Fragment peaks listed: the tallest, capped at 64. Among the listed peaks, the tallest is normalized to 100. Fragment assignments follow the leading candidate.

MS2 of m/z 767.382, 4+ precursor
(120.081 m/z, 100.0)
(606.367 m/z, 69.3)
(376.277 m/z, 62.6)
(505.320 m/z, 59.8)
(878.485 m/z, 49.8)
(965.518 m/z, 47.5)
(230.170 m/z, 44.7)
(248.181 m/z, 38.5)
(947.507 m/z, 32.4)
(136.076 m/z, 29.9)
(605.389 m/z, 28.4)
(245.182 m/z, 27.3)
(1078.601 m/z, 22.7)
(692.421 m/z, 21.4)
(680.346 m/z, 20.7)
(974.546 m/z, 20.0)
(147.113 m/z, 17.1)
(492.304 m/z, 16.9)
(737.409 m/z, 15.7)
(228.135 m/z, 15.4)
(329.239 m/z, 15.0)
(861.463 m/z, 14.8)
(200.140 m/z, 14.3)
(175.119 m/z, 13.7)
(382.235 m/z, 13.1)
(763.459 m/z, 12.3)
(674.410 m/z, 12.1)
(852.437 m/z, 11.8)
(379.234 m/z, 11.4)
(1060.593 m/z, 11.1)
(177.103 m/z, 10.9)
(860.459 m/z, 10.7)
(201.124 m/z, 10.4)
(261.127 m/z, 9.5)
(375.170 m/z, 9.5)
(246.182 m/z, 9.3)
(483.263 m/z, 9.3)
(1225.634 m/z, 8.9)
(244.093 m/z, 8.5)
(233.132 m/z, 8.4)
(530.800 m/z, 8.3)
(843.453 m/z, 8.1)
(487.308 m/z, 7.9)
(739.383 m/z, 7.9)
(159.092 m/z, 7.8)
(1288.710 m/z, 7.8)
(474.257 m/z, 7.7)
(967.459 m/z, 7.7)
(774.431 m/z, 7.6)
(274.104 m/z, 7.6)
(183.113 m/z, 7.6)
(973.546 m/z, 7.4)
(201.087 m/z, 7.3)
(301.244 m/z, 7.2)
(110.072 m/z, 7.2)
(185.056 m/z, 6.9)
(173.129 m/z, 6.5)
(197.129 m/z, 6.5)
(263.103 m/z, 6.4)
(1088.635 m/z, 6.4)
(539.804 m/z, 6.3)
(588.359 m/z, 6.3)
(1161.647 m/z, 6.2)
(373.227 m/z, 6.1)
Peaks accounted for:
imm F	120.081
imm Y	136.076
internal-LS-CO	173.129
internal-LS-H2O	183.113
internal-LN-CO	200.140
internal-LS	201.124
internal-LN	228.135
intact tag	230.170
internal-LM[Oxidation]-CO	233.132
internal-QD	244.093
internal-LM[Oxidation]	261.127
internal-FD	263.103
internal-SAD	274.104
a1	301.244
b1	329.239
internal-M[Oxidation]LN	375.170
y1	376.277
y2-H2O	487.308
b2	492.304
y2	505.320
y3-H2O	588.359
b3	605.389
y3	606.367
b4-H2O	674.410
b4	692.421
y4	737.409
b5	763.459
y5	852.437
b6	878.485
b7-H2O	947.507
b7	965.518
y6	967.459
b8-H2O	1060.593
b8	1078.601
b9	1225.634
Putative peptide: [TMT6plex]-VYLSADSLM[Oxidation]LNIQDSGFDDMTEK[TMT6plex] (very strong)
Mods: a TMT 6/10/11-plex tag on the N-terminus, oxidation on M9 and a TMT 6/10/11-plex tag on K23
Molecular formula: C127[13C]8H214N28[15N]2O46S2
Calculated mass: 3065.4979 Da
Share of listed intensity explained: 71%
Taxon: Drosophila melanogaster

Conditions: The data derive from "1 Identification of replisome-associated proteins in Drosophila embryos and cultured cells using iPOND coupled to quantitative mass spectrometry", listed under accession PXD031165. Sample source (organism): Drosophila melanogaster. Sample details: extract: iPOND streptavidin pull-down of EdU-labelled nascent chromatin; multiplexed conditions: EdU pulse and thymidine chase replicates. Enzyme: trypsin. Fragmentation | HCD.